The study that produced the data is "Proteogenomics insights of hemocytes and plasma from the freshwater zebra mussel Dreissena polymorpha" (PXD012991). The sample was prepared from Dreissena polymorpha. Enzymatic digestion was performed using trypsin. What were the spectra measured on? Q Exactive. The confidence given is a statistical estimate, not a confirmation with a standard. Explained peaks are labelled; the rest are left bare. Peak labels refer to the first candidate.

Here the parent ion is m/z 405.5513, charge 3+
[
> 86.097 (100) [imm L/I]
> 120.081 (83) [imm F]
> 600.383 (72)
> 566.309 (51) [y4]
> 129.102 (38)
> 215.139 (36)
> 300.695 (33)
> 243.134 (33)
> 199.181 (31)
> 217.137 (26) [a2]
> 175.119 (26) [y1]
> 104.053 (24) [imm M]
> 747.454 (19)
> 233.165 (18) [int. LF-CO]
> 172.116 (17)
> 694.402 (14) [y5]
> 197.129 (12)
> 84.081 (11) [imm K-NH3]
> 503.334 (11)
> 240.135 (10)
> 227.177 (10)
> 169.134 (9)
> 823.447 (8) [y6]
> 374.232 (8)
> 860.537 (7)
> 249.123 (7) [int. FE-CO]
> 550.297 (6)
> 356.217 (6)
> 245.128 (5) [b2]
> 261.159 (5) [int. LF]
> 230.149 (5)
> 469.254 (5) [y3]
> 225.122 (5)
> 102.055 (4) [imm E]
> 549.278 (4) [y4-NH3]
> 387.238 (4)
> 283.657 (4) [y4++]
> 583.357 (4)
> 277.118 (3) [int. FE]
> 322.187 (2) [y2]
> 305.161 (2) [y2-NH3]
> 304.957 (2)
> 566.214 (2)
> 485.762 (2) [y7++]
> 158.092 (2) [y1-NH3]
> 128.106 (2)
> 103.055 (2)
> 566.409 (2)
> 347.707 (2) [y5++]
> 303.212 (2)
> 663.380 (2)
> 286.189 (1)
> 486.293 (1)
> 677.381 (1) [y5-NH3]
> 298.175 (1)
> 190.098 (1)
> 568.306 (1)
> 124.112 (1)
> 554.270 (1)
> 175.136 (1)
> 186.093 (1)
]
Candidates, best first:
1. MLFEKPFFR (prob. 99%)
Chemical formula: C60H87N13O12S; Theoretical neutral mass: 1213.6318 Da; Precursor mass error: +0.2 ppm; Explained intensity: 51%; Bond coverage: 7 of 8; Protein match: Glycerol-3-phosphate dehydrogenase [NAD(+)] (DPMN_078870, A0A9D3YR99); Species: Dreissena polymorpha; Measured neutral mass: 1213.632 Da; Stretches of unproven order: M1-L2
Probable co-eluting peptide: LLELFPVTKR/3 at m/z 405.92, with 227.177 is b2; 303.212 is y2; 356.217 is b3; 503.334 is y4; 600.383 is y5; 747.454 is y6; 860.537 is y7